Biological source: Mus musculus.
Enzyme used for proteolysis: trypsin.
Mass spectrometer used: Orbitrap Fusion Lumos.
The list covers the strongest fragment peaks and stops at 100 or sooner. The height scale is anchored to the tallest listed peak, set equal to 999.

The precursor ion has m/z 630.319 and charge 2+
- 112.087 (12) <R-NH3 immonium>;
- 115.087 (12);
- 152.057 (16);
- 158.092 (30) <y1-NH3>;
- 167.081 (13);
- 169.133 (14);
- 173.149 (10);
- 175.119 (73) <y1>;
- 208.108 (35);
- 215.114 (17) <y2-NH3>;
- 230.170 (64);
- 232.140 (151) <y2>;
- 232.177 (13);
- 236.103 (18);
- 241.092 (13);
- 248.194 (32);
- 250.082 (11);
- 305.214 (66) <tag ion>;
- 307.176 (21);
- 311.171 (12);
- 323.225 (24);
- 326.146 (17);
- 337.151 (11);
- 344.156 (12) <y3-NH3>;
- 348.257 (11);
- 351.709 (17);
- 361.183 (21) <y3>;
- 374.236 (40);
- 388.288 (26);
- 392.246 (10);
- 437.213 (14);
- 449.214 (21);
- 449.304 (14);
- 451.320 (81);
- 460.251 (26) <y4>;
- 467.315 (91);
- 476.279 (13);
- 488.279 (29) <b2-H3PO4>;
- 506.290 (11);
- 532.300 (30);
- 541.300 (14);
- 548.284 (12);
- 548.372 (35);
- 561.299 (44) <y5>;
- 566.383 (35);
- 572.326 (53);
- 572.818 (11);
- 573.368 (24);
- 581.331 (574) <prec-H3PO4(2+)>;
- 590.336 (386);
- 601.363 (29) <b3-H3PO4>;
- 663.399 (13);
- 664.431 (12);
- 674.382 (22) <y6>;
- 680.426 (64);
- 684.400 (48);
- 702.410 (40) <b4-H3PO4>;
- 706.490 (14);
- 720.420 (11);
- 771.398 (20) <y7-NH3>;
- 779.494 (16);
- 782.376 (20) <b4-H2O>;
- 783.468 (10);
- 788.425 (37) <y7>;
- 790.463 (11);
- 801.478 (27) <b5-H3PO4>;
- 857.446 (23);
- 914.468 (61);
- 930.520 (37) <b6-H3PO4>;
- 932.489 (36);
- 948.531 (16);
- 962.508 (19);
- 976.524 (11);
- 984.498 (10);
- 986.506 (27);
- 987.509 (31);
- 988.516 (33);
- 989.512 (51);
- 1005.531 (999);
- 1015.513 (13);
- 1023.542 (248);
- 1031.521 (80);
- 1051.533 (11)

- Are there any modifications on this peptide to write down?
  Yes, the peptide has a TMTpro tag on the N-terminus and phosphorylation on S1.

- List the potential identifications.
  1. [+304.2071]-S[+79.9663]NITVEGR	0.99

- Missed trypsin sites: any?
  Count: 0.

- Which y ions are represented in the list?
  y1, y2, y3, y4, y5, y6 and y7.

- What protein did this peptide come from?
  DENN domain-containing protein 1A (Dennd1a, Q8K382), residues 510 to 517; the same sequence is also encoded elsewhere (other genes: 1).